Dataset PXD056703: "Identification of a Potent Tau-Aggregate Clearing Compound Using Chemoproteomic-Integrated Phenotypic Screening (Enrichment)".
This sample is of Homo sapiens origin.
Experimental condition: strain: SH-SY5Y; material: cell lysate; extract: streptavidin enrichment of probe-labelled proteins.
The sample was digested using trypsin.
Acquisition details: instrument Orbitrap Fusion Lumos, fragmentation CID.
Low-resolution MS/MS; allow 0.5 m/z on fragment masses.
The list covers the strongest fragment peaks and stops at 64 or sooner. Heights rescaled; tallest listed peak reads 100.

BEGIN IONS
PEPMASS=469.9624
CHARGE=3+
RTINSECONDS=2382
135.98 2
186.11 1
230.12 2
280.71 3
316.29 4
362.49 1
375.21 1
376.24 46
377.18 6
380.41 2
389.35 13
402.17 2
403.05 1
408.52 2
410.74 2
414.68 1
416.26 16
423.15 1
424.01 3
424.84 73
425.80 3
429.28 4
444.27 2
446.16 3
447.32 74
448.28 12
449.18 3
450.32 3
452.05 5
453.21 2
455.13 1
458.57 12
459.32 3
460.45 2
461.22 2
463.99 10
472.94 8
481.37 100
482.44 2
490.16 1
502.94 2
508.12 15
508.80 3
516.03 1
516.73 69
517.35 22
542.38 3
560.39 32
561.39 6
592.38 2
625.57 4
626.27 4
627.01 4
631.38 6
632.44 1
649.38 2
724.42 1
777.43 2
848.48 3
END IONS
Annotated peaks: y3 2+ 280.71, y1 376.24, y1 isotope 377.18, b5 2+ 389.35, b6 2+ 424.84, y2 447.32, y2 isotope 448.28, prec-H2O 3+ 463.99, b7 2+ 481.37, b8-H2O 2+ or b8-NH3 2+ 508.12, b8 2+ 516.73, y3-H2O 542.38, y3 560.39, y3 isotope 561.39, b3 592.38, b4 649.38, b5 777.43, b6 848.48
Proposed peptide: K[+229.1629]AYGQALAK[+229.1629]
Match confidence: likely
Competing matches: [+229.1629]-KAYGQALAK[+229.1629], long shot
Same sequence; the site is what is uncertain.